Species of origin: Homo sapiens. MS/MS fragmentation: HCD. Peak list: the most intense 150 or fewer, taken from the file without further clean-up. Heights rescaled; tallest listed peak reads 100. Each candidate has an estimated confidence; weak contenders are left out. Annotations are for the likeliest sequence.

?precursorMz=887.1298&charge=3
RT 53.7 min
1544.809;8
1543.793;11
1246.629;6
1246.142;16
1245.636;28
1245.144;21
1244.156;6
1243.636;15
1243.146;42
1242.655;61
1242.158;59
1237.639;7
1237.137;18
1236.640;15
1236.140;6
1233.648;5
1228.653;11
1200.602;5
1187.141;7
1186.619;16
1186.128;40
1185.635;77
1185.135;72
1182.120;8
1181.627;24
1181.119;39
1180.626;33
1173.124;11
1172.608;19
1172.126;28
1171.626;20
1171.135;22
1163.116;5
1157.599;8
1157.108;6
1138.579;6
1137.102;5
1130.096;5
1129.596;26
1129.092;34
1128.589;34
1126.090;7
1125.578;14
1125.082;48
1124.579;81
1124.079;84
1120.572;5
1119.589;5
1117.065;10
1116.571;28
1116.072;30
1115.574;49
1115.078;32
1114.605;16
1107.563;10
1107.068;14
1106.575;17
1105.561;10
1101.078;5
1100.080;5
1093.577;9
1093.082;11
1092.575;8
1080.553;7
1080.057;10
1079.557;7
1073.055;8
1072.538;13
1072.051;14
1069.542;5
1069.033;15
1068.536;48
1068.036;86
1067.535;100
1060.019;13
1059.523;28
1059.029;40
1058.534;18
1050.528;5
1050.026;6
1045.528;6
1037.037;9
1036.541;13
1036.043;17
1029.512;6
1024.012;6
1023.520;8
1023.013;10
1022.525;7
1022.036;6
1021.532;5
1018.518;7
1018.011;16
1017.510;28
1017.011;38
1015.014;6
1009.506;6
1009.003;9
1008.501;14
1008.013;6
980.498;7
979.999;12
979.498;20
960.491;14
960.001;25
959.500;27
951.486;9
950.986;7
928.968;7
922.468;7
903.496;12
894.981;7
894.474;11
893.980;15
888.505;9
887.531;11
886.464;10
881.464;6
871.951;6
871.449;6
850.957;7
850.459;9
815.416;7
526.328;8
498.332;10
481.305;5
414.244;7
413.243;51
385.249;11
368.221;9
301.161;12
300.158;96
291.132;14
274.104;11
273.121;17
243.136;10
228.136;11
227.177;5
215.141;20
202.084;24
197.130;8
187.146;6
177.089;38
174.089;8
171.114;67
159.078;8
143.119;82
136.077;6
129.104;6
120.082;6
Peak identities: 177.089 (y2 +SA) | 291.132 (y3 +N) | 903.496 (y8) | 1105.561 (y10 +SD) | 850.459 (y15++) | 893.980 (y16++ +S) | 959.500 (y17++ +M) | 1017.011 (y18++ +D) | 1067.535 (y19++ +T) | 1124.079 (y20++ +L) | 1180.626 (y21++ +I) | 1245.144 (y22++ +E) | 171.114 (b2 +GI) | 300.158 (b3 +E) | 413.243 (b4 +I) | 526.328 (b5 +L) | 1021.532 (b18++) | 1072.051 (b19++ +T) | 1128.589 (b20++ +L) | 1185.135 (b21++ +L) | 1242.158 (b22++ +N) | 159.078 (y2-H2O) | 273.121 (y3-H2O) | 274.104 (y3-NH3) | 950.986 (y17-NH3++) | 1008.013 (y18-H2O++) | 1008.501 (y18-NH3++) | 1058.534 (y19-H2O++) | 1059.029 (y19-NH3++) | 1115.078 (y20-H2O++) | 1115.574 (y20-NH3++) | 1236.140 (y22-H2O++) | 1236.640 (y22-NH3++) | 1119.589 (b20-H2O++) | 1233.648 (b22-NH3++) | 143.119 (a2) | 385.249 (a4) | 498.332 (a5) | 881.464 (prec-NH3+++) | 174.089 (internal NS-CO) | 187.146 (internal LT-CO) | 197.130 (internal PV) | 202.084 (internal NS) | 215.141 (internal LT) | 227.177 (internal IL) | 228.136 (internal LN) | 243.136 (internal IE) | 301.161 (b3 isotope) | 414.244 (b4 isotope) | 850.957 (y15++ isotope) | 894.474 (y16++ isotope) | 894.981 (y16++ 2nd isotope) | 951.486 (y17-NH3++ isotope) | 960.001 (y17++ isotope) | 1009.003 (y18-NH3++ isotope) | 1009.506 (y18-NH3++ 2nd isotope) | 1017.510 (y18++ isotope) | 1018.011 (y18++ 2nd isotope) | 1018.518 (y18++ 3rd isotope) | 1022.036 (b18++ isotope) | 1059.523 (y19-NH3++ isotope) | 1060.019 (y19-NH3++ 2nd isotope) | 1068.036 (y19++ isotope) | 1068.536 (y19++ 2nd isotope) | 1069.033 (y19++ 3rd isotope) | 1116.072 (y20-NH3++ isotope) | 1116.571 (y20-NH3++ 2nd isotope) | 1117.065 (y20-NH3++ 3rd isotope) | 1124.579 (y20++ isotope) | 1125.082 (y20++ 2nd isotope) | 1125.578 (y20++ 3rd isotope) | 1129.092 (b20++ isotope) | 1129.596 (b20++ 2nd isotope) | 1130.096 (b20++ 3rd isotope) | 1181.119 (y21++ isotope) | 1181.627 (y21++ 2nd isotope) | 1182.120 (y21++ 3rd isotope) | 1185.635 (b21++ isotope) | 1186.128 (b21++ 2nd isotope) | 1186.619 (b21++ 3rd isotope) | 1237.137 (y22-NH3++ isotope) | 1237.639 (y22-NH3++ 2nd isotope) | 1242.655 (b22++ isotope) | 1243.146 (b22++ 2nd isotope) | 1245.636 (y22++ isotope) | 1246.142 (y22++ 2nd isotope)
Call: GIEILTDMSRPVELSDRETLLNSA
Estimated probability: 0.99
Also possible: nothing close
Explained intensity: 79%; Precursor neutral mass: 2658.368 Da